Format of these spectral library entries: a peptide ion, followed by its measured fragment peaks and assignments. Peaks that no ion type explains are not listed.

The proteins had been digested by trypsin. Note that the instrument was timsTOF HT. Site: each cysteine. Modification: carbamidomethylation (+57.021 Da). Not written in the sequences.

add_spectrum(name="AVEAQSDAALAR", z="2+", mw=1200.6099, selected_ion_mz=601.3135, mzs=[300.163, 371.188, 430.275, 501.312, 565.793, 616.335, 703.371, 831.430, 885.443, 902.467, 1031.510], intensities=[11, 14, 14, 38, 16, 41, 100, 37, 15, 84, 61], label=["y6-NH3++", "b4", "y4", "y5", "y11++", "y6", "y7", "y8", "y9-NH3", "y9", "y10"])
Assignment confidence: 0.99

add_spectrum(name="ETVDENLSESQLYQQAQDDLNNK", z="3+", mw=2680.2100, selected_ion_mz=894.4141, mzs=[488.284, 523.252, 574.232, 578.269, 718.337, 783.352, 801.367, 846.397, 870.387, 917.431, 1045.489, 1155.522, 1173.553, 1176.530, 1214.516, 1232.518, 1336.613, 1345.613, 1449.703, 1577.758, 1664.792, 1817.802, 1835.840, 1880.873, 1963.874, 1993.950], intensities=[24, 30, 25, 32, 76, 35, 54, 94, 27, 79, 52, 79, 87, 33, 63, 40, 78, 100, 42, 35, 36, 29, 61, 77, 25, 27], label=["y4", "y9++", "b5", "y10-H2O++", "y6", "b7-H2O", "b7", "y7", "b8-H2O", "y8", "y9", "y10-H2O", "y10", "y20++", "b11-H2O", "b11", "y11", "b12", "y12", "y13", "y14", "b16-H2O", "b16", "y16", "b17", "y17"])
Assignment confidence: 0.99

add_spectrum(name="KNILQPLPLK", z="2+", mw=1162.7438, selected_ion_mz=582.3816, mzs=[299.194, 328.236, 339.202, 347.717, 356.227, 357.250, 421.280, 441.317, 452.287, 469.314, 567.382, 579.366, 580.346, 597.368, 678.411, 694.415, 695.450, 790.484, 807.501, 808.528, 921.613, 1017.646, 1035.653, 1163.755], intensities=[3, 2, 2, 2, 7, 19, 2, 4, 3, 10, 11, 3, 5, 11, 7, 2, 2, 2, 13, 21, 11, 2, 6, 100], label=["b5++", "a3", "b3-NH3", "b6++", "b3", "y3", "int PLPL", "a4", "b4-NH3", "b4", "y5", "b5-H2O", "b5-NH3", "b5", "y6-NH3", "b6", "y6", "b7-NH3", "b7", "y7", "y8", "b9", "y9", "parent"])
Assignment confidence: 0.99

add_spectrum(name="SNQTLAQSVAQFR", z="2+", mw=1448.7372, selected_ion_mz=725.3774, mzs=[322.182, 413.176, 431.184, 450.250, 521.286, 526.260, 544.266, 598.285, 615.305, 620.356, 624.834, 707.386, 743.366, 812.377, 835.440, 906.478, 911.465, 1019.564, 1120.610, 1230.665, 1449.743], intensities=[5, 19, 16, 10, 30, 29, 7, 14, 15, 10, 16, 39, 9, 6, 30, 100, 10, 26, 10, 24, 76], label=["y2", "b4-H2O", "b4", "y3", "y4", "b5-H2O", "b5", "b6-NH3", "b6", "y5", "y11++", "y6", "b7", "b8-H2O", "y7", "y8", "b9-H2O", "y9", "y10", "y11-H2O", "parent"])
Assignment confidence: 0.99